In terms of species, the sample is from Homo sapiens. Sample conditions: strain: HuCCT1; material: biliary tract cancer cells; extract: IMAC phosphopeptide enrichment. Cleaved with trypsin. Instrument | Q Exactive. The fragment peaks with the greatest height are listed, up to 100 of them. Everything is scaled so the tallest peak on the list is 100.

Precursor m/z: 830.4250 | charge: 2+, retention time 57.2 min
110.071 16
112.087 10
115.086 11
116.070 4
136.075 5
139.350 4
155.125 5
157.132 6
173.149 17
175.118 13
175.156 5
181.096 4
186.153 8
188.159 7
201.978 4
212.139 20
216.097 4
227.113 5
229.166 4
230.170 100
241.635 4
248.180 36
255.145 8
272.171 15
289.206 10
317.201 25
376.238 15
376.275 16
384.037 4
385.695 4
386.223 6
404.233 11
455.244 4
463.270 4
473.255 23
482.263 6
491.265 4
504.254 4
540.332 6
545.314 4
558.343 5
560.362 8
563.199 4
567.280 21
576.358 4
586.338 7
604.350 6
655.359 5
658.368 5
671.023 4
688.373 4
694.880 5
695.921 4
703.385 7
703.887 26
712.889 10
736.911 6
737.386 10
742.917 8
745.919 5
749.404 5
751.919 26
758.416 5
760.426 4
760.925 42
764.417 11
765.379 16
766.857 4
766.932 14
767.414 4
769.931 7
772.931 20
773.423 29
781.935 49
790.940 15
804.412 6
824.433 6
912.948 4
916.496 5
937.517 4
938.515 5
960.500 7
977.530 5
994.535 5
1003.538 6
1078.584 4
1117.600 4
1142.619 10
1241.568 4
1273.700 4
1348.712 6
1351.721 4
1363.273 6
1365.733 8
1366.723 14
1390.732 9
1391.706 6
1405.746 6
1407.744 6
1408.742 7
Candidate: (+229.16)-SSSLYGLGAS(+79.97)RPR (99%)
Elemental formula: C65[13C]4H116N20[15N]O24P; Theoretical neutral mass: 1658.8344 Da; Error: +0.6 ppm; Matched intensity: 29%; Cleavages seen: 10 of 12; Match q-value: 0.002; Source protein: Keratin, type II cytoskeletal 7 (KRT7, P08729); Observed mass: 1658.835 Da; Specificity: one end was not made by the enzyme; Residues whose order the peaks leave open: A9-R11
Fragment assignments:
* 175.118 = y1+
* 272.171 = y2+
* 317.201 = b1+
* 404.233 = b2+
* 491.265 = b3+
* 604.350 = b4+
* 767.414 = b5+
* 824.433 = b6+
* 937.517 = b7+
* 994.535 = b8+
* 255.145 = y2-NH3+
* 386.223 = b2-H2O+
* 473.255 = b3-H2O+
* 586.338 = b4-H2O+
* 749.404 = b5-H2O+
* 289.206 = a1+
* 376.238 = a2+
* 463.270 = a3+
* 576.358 = a4+
* 112.087 = immonium R-NH3
* 136.075 = immonium Y
* 230.170 = whole tag